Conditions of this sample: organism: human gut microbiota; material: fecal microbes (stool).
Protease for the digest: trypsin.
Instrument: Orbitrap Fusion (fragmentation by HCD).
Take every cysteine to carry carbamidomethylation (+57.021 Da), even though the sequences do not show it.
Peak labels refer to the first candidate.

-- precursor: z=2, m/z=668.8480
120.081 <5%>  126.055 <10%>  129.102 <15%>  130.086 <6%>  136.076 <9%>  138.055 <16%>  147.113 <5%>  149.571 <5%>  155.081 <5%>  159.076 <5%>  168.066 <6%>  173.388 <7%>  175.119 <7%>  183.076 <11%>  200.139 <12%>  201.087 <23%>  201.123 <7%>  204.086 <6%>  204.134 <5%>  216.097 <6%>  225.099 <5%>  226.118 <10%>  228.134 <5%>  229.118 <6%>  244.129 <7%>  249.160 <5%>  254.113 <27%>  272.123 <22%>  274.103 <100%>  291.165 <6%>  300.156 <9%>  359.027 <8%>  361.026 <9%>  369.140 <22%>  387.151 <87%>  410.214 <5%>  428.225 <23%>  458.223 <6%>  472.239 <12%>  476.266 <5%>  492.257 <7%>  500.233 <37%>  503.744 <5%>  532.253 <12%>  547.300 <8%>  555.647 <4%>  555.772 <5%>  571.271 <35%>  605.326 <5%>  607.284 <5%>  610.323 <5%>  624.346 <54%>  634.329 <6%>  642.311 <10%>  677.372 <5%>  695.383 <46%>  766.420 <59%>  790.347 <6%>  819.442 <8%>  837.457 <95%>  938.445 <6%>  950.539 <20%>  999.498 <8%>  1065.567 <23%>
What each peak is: 129.10 = y1-18, 130.09 = y1-17, 147.11 = y1, 159.08 = internal SA, 183.08 = b2-18, 201.09 = b2, 201.12 = internal DI-28, 204.13 = y2, 225.10 = internal HS, 229.12 = internal DI, 244.13 = a3, 254.11 = b3-18, 272.12 = b3, 274.10 = internal SAD, 291.17 = y3, 300.16 = internal ADI, 369.14 = b4-18, 387.15 = b4, 410.21 = y4-18, 428.23 = y4, 472.24 = a5, 500.23 = b5, 571.27 = b6, 624.35 = y6, 642.31 = b7, 677.37 = y7-18, 695.38 = y7, 766.42 = y8, 819.44 = y9-18, 837.46 = y9, 950.54 = y10, 1065.57 = y11
Match: (+42.01)-ASADIAAAPVHSGK (99%)
Mods: acetylation on the N-terminus; Molecular formula: C57H93N17O20; Calculated monoisotopic mass: 1335.6783 Da; Intensity explained: 78%; Bond coverage: 11 of 13; Residues whose order the peaks leave open: A1-S2, P9-V10